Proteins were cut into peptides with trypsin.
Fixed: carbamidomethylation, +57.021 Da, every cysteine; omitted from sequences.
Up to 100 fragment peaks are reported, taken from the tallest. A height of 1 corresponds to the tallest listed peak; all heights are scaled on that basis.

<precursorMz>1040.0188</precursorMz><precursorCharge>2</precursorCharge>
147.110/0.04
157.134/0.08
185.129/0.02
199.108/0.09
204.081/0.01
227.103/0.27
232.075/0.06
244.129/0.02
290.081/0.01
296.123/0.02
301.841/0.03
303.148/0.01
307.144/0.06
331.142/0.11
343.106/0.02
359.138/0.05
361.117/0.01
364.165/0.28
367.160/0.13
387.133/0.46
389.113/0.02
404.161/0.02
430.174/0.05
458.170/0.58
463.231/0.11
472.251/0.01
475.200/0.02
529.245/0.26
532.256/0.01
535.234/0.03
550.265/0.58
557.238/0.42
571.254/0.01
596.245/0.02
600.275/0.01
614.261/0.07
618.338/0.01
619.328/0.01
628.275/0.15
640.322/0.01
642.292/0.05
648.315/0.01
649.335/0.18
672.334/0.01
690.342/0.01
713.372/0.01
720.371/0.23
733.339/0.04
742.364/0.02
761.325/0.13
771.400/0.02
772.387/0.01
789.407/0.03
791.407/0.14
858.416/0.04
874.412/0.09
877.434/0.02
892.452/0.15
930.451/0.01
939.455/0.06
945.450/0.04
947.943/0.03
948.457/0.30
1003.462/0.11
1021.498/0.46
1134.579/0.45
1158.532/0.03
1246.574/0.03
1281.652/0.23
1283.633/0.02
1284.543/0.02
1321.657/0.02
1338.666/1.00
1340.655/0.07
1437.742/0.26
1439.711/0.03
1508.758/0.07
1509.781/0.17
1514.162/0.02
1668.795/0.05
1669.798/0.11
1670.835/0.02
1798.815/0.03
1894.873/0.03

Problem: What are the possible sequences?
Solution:
1. AIPECAVGFIETAAVSVGCK (prob. 99%)

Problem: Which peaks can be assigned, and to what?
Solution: y_1 at 147.11, y_2 at 307.14, y_3 at 364.17, y_4 at 463.23, y_5 at 550.27, y_6 at 649.34, y_7 at 720.37, y_8 at 791.41, y_9 at 892.45, y_10 at 1021.50, y_11 at 1134.58, y_12 at 1281.65, y_13 at 1338.67, y_14 at 1437.74, y_16 at 1668.80, b_2 at 185.13, b_5 at 571.25, b_6 at 642.29, b_9 at 945.45, y_5-H2O at 532.26, y_13-NH3 at 1321.66, a_2 at 157.13, int PE-CO at 199.11, int CA-CO at 204.08, int PE at 227.10, int CA at 232.08, int TAA at 244.13, int EC at 290.08, int CAV at 331.14, int ECA-H2O at 343.11, int ECA at 361.12, int PEC at 387.13, int SVGC at 404.16, int PECA at 458.17, int PECAV at 557.24, int PECAVG at 614.26

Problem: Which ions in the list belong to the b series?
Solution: b2, b5, b6 and b9.

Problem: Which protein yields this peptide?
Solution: CFEM domain-containing protein (SMACR_08019, A0A8S8ZT60), residues 872 to 891.

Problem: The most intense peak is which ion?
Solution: m/z 1338.666 is y_13: the last 13 residues (GFIETAAVSVGCK), charge 1+.